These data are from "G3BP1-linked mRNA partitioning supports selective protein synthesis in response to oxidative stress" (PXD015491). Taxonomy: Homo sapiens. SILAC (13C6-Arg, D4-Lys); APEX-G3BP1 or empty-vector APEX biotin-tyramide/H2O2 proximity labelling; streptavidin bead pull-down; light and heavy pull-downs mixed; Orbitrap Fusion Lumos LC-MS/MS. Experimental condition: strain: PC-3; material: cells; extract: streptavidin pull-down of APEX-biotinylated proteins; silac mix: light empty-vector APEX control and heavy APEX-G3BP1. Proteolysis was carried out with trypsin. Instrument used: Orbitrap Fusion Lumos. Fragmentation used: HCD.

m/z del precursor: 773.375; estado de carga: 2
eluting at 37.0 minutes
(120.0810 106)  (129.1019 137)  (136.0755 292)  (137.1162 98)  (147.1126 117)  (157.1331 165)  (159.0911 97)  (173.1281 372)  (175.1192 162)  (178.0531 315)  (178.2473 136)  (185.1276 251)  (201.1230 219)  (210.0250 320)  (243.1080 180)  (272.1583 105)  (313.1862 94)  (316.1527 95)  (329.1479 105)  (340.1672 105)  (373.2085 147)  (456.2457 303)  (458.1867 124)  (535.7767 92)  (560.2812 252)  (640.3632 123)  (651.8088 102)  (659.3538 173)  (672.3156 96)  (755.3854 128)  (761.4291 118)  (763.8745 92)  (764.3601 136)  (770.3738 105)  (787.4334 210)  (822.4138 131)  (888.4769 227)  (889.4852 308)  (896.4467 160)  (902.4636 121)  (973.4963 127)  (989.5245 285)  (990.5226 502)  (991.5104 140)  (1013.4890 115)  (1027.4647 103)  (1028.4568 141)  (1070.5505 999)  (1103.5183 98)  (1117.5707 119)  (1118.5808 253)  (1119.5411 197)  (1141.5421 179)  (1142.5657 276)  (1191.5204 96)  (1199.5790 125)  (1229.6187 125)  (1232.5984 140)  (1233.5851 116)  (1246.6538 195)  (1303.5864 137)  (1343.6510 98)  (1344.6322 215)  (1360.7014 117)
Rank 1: TSGTEPADFALPSSR(+10)
Confidence in the match: 99%
Other contenders: none in contention
Theoretical neutral mass: 1544.7346 Da
Explained intensity: 25%
Backbone bonds with an ion: 9 of 14
Assigned peaks:
y(10) 1070.5505
y(4) 456.2457
y(1) 185.1276
y(7) 787.4334
parent-H2O^2 764.3601
y(9) 973.4963
y(11) 1199.5790
b(5)-H2O 458.1867
y(6) 640.3632
y(8) 902.4636
imm(F) 120.0810
y(2) 272.1583
b(4)-H2O 329.1479
y(10)^2 535.7767